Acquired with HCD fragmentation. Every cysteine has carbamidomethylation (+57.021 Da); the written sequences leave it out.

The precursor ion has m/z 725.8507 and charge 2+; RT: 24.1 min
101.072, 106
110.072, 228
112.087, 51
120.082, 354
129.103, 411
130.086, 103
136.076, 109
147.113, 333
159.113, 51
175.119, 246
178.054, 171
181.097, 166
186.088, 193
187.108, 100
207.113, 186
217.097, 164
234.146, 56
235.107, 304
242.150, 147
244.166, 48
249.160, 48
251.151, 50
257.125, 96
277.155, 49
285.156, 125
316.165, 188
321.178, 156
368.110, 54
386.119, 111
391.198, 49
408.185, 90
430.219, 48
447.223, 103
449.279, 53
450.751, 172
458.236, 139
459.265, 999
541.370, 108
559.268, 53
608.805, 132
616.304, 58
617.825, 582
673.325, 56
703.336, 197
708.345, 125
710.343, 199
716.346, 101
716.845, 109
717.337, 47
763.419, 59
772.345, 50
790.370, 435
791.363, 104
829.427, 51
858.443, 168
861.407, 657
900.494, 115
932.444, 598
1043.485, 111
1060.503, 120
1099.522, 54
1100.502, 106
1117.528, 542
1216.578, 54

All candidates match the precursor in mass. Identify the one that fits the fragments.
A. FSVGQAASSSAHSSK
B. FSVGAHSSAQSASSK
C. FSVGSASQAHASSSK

A, peptide FSVGQAASSSAHSSK.

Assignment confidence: high, 99%
Peak labels: Imm-Q = 101.072; Imm-H = 110.072; Imm-F = 120.082; y1-18 = 129.103; y1-17 = 130.086; y1 = 147.113; internal SV-28 = 159.113; internal GQ = 186.088; internal SV = 187.108; a2 = 207.113; b2-18 = 217.097; y2 = 234.146; b2 = 235.107; internal GQA = 257.125; internal VGQ = 285.156; b3-18 = 316.165; y3 = 321.178; b4 = 391.198; y4 = 458.236; y12^2 = 559.268; y13^2 = 608.805; y6 = 616.304; y7 = 703.336; precursor-18^2 = 716.845; precursor-17^2 = 717.337; y8 = 790.370; y9 = 861.407; y10 = 932.444; y11-17 = 1043.485; y11 = 1060.503; y12-18 = 1099.522; y12-17 = 1100.502; y12 = 1117.528